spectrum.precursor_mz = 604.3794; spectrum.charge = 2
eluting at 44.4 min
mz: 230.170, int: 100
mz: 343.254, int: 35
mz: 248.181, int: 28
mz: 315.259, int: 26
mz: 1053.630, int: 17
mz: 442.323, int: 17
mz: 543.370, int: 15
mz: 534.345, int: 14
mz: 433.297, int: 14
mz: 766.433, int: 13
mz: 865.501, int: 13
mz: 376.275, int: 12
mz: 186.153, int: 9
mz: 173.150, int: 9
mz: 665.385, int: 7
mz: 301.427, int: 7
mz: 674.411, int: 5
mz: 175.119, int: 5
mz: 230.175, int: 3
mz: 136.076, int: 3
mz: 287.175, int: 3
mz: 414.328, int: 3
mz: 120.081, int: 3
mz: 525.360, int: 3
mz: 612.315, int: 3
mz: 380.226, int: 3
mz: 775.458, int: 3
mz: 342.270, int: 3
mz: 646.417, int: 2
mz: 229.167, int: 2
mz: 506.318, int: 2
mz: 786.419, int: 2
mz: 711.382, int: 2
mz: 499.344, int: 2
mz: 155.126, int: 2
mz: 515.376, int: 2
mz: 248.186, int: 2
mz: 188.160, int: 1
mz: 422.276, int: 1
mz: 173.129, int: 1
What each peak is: y1 (376.28), y2 (433.30), y3 (534.35), y4 (665.39), y5 (766.43), y6 (865.50), b1 (343.25), b2 (442.32), b3 (543.37), b4 (674.41), b5 (775.46), b3-18 (525.36), a1 (315.26), a2 (414.33), a3 (515.38), a4 (646.42), tag ion (230.17)
Interpretation: (+229.16)-IVTMTGK(+229.16)
ID confidence: confident, 99%
Other contenders: none
Modified residues: a TMT 6/10/11-plex tag on the N-terminus and a TMT 6/10/11-plex tag on K7; Molecular formula: C48[13C]8H100N10[15N]2O14S; Precursor mass error: +2.5 ppm; Share of listed intensity explained: 71%; Cleavages seen: 6 of 6; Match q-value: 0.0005; Source protein: Erythrocyte membrane protein band 4.1 like 3 (Epb41l3, A0A5F8MPE1); Residues: 589-595

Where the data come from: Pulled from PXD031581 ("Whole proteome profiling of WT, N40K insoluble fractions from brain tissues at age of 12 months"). In terms of species, the sample is from Mus musculus. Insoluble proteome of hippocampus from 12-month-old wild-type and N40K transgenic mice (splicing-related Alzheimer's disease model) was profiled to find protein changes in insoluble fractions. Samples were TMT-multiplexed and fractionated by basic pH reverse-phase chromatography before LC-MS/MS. The sample: run type: fraction series; material: hippocampus; time: 12 months of age; extract: RIPA-insoluble fraction (8 M urea, 2% SDS); tmt mix: wild type and N40K transgenic; fraction: 32. Peptides were generated by digestion with trypsin. Fragmentation was carried out by HCD, with Q Exactive HF as the instrument.